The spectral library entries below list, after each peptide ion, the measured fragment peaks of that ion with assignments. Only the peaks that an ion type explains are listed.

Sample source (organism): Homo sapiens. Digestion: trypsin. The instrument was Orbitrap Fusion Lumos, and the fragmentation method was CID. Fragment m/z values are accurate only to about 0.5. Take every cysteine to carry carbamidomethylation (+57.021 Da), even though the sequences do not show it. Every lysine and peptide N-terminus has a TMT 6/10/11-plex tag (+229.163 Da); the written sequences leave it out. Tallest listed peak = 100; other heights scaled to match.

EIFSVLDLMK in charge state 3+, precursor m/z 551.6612
	310.79;4% <y3^2>
	376.35;64% <y1>
	377.35;3% <y1 M+1>
	394.26;7% <b5-18^2>
	403.25;10% <b5^2>
	424.67;3% <y5^2>
	459.84;20% <b6^2>
	472.31;2% <b2>
	507.33;69% <y2>
	517.29;21% <b7^2>
	517.98;2% <y7^2>
	573.92;100% <b8^2>
	619.38;5% <b3>
	630.43;6% <b9-18^2>
	639.34;59% <b9^2>
	688.26;2% <b4-18>
	706.35;3% <b4>
	735.43;10% <y4>
	805.44;15% <b5>
	806.53;3% <b5 M+1>
	918.51;4% <b6>
	1033.54;26% <b7>
	1146.70;2% <b8>
How sure: near certain, 99%

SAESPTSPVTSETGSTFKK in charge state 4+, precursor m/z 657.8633
	367.50;21% <y2^2>
	440.93;87% <y3^2>
	543.38;22% <b9^2>
	563.46;77% <y6^2>
	580.86;93% <y12^3>
	593.93;31% <b10^2>
	604.41;21% <b4>
	609.89;36% <y13^3>
	613.99;100% <y7^2>
	678.61;20% <y8^2>
	722.26;31% <y9^2>
	752.33;77% <b13^2>
	772.54;56% <y10^2>
	866.16;45% <b16-18^2>
	870.70;62% <y12^2>
	889.43;47% <b7>
	1085.75;21% <b9>
How sure: near certain, 99%